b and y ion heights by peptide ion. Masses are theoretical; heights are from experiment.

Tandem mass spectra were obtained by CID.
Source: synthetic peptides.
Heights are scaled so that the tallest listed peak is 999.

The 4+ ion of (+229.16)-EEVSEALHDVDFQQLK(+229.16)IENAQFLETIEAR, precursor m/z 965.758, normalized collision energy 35
359.2128 (30) (b1)
375.1987 (30) (y3)
488.2554 (90) (b2)
489.7664 (30) (y8(2+))
553.7957 (20) (y9(2+))
562.7929 (200) (b8(2+))
587.3238 (80) (b3)
589.3304 (190) (y5)
620.3064 (879) (b9(2+))
646.3357 (30) (y11(2+))
669.8406 (260) (b10(2+))
674.3558 (40) (b4)
710.8570 (30) (y12(2+))
718.3730 (210) (y6)
727.3541 (699) (b11(2+))
754.0881 (20) (y17(3+))
767.3990 (30) (y13(2+))
776.4143 (559) (b16(3+))
800.8882 (140) (b12(2+))
803.3984 (310) (b5)
814.1090 (440) (b17(3+))
831.4570 (250) (y7)
841.4532 (30) (y19(3+))
857.1232 (370) (b18(3+))
864.9175 (350) (b13(2+))
874.4355 (579) (b6)
895.1375 (390) (b19(3+))
912.8184 (110) (y21(3+))
918.8165 (490) (b20(3+))
928.9468 (320) (b14(2+))
946.0280 (230) (y14(2+))
958.5047 (40) (y22(3+))
978.5255 (260) (y8)
985.4889 (200) (b15(2+))
987.5196 (599) (b7)
996.1993 (50) (y23(3+))
1002.5700 (300) (y15(2+))
1010.5255 (370) (b22(3+))
1019.8784 (150) (y24(3+))
1048.2202 (170) (b23(3+))
1066.5992 (330) (y16(2+))
1091.2344 (90) (b24(3+))
1091.9033 (260) (y26(3+))
1106.5841 (170) (y9)
1124.5785 (150) (b8)
1130.6285 (120) (y17(2+))
1162.6117 (60) (b26(3+))
1164.1178 (90) (b16(2+))
1167.9403 (40) (y28(3+))
1177.6212 (90) (y10)
1204.1627 (629) (y18(2+))
1205.6259 (340) (b27(3+))
1220.6598 (80) (b17(2+))
1229.3049 (30) (b28(3+))
1239.6055 (20) (b9)
1261.6763 (789) (y19(2+))
1285.1812 (60) (b18(2+))
1291.6641 (240) (y11)
1311.2104 (599) (y20(2+))
1342.2026 (20) (b19(2+))
1368.7239 (999) (y21(2+))
1377.7212 (70) (b20(2+))
1420.7067 (200) (y12)
1437.2534 (250) (y22(2+))
1441.7505 (20) (b21(2+))
1453.7008 (20) (b11)
1493.7954 (20) (y23(2+))
1533.7908 (110) (y13)

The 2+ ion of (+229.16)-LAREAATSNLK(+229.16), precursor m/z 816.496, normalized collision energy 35
343.2543 (164) (b1)
376.2757 (999) (y1)
414.2914 (190) (b2)
431.7634 (25) (y6(2+))
471.7821 (38) (b7(2+))
489.3598 (430) (y2)
515.2982 (13) (b8(2+))
570.3925 (455) (b3)
572.3196 (278) (b9(2+))
603.4027 (329) (y3)
609.8538 (114) (y9(2+))
628.8616 (126) (b10(2+))
645.3724 (303) (y10(2+))
690.4348 (493) (y4)
699.4351 (506) (b4)
770.4722 (316) (b5)
791.4824 (506) (y5)
841.5093 (228) (b6)
862.5195 (405) (y6)
933.5566 (734) (y7)
942.5570 (202) (b7)
1029.5890 (152) (b8)
1062.5992 (519) (y8)
1143.6320 (506) (b9)
1218.7003 (51) (y9)
1256.7161 (670) (b10)
1289.7374 (139) (y10)

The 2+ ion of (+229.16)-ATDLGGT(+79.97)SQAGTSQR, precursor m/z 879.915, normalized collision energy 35
301.2073 (30) (b1)
303.1775 (30) (y2)
374.1908 (20) (y7(2+))
390.2096 (30) (y3)
402.2550 (60) (b2)
417.7068 (10) (y8(2+))
491.2572 (50) (y4)
517.2819 (899) (b3)
548.2787 (130) (y5)
619.3158 (150) (y6)
621.7773 (10) (y12(2+))
630.3660 (150) (b4)
679.2908 (20) (y13(2+))
687.3875 (90) (b5)
729.8146 (30) (y14(2+))
744.4089 (120) (b6)
747.3744 (100) (y7)
834.4064 (999) (y8)
925.4230 (10) (b7)
1012.4550 (20) (b8)
1015.4204 (20) (y9)
1072.4419 (20) (y10)
1129.4634 (140) (y11)
1140.5135 (60) (b9)
1211.5507 (80) (b10)
1242.5474 (410) (y12)
1268.5721 (20) (b11)
1357.5743 (30) (y13)
1456.6519 (10) (b13)
1458.6221 (30) (y14)
1584.7104 (20) (b14)

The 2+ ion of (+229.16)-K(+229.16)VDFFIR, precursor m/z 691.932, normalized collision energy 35
435.2714 (10) (y3)
474.7996 (20) (b4(2+))
548.3338 (140) (b5(2+))
582.3398 (999) (y4)
587.4281 (60) (b1)
604.8758 (130) (b6(2+))
697.3668 (10) (y5)
796.4352 (40) (y6)
801.5234 (929) (b3)
948.5919 (20) (b4)
1095.6603 (50) (b5)
1208.7444 (130) (b6)

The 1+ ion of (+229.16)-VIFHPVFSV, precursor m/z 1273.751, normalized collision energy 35
442.3227 (160) (b2)
548.3079 (60) (y5)
589.3911 (360) (b3)
685.3668 (70) (y6)
726.4500 (999) (b4)
823.5027 (60) (b5)
832.4352 (70) (y7)
922.5712 (280) (b6)
945.5193 (110) (y8)
1069.6396 (420) (b7)
1156.6716 (180) (b8)

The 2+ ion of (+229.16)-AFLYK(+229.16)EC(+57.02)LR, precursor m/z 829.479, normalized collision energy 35
288.2030 (20) (y2)
301.2073 (300) (b1)
448.2757 (899) (b2)
541.3442 (100) (b5(2+))
549.3024 (60) (y6(2+))
561.3598 (400) (b3)
577.2762 (190) (y4)
605.8444 (250) (y7(2+))
679.3786 (380) (y8(2+))
685.8808 (260) (b7(2+))
724.4232 (240) (b4)
742.4228 (569) (b8(2+))
934.5342 (330) (y5)
1081.6810 (250) (b5)
1097.5975 (609) (y6)
1210.7236 (999) (b6)
1357.7500 (679) (y8)
1370.7543 (90) (b7)
1483.8384 (559) (b8)

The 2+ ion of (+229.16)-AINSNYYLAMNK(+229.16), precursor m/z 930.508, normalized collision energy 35
301.2073 (250) (b1)
376.2757 (333) (y1)
414.2914 (666) (b2)
490.3187 (416) (y2)
528.3343 (333) (b3)
615.3663 (166) (b4)
621.3591 (666) (y3)
692.3962 (999) (y4)
729.4092 (583) (b5)
805.4803 (749) (y5)
892.4726 (666) (b6)
968.5436 (749) (y6)
1055.5359 (833) (b7)
1131.6069 (416) (y7)
1168.6200 (833) (b8)
1239.6571 (666) (b9)
1245.6499 (250) (y8)
1332.6819 (333) (y9)
1370.6976 (250) (b10)
1446.7249 (583) (y10)
1484.7405 (166) (b11)
1559.8090 (250) (y11)